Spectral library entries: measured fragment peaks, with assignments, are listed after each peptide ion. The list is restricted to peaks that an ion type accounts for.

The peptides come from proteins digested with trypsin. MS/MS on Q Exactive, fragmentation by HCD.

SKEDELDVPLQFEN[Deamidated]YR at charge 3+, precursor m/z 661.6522
175.119 214 y1
183.149 256 internal-PL-CO
201.123 223 internal-LD-CO
211.144 140 internal-PL
229.118 94 internal-LD
338.182 999 y2
339.200 157 internal-PLQ
420.187 93 y6-H2O^2
453.209 153 y3
525.751 61 y8-NH3^2
534.263 289 y8^2
582.251 162 y4
702.329 84 b6
729.321 426 y5
817.357 375 b7
839.376 92 y6-H2O
857.380 379 y6
898.419 89 b8-H2O
916.425 532 b8
970.465 148 y7
1067.515 243 y8
1126.563 72 b10
Match probability: 0.99

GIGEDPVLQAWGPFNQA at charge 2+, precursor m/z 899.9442
143.118 318 a2
155.081 138 internal-GP
169.134 169 internal-PV-CO
171.113 227 b2
187.071 218 internal-GE
197.129 236 internal-PV
200.103 402 y2-H2O
201.087 339 y2-NH3
218.114 248 y2
228.135 182 b3
242.150 137 internal-LQ
243.110 311 internal-NQ
302.099 294 internal-GED
312.156 133 internal-DPV
313.187 213 internal-LQA
315.129 230 y3-NH3
332.157 320 y3
359.170 279 internal-PFN
416.193 316 internal-GPFN
438.271 267 internal-PVLQ
472.203 355 b5
487.230 241 internal-PFNQ
509.310 141 internal-PVLQA
559.254 270 y5-NH3
576.278 712 y5
616.273 631 y6-NH3
633.300 999 y6
668.326 604 b7
781.409 542 b8
802.353 237 y7-NH3
819.377 402 y7
890.423 325 y8
909.468 419 b9
980.505 338 b10
1018.471 168 y9
1138.593 203 a11
1148.576 133 b11-H2O
1166.587 327 b11
1223.606 247 b12
Match probability: 0.99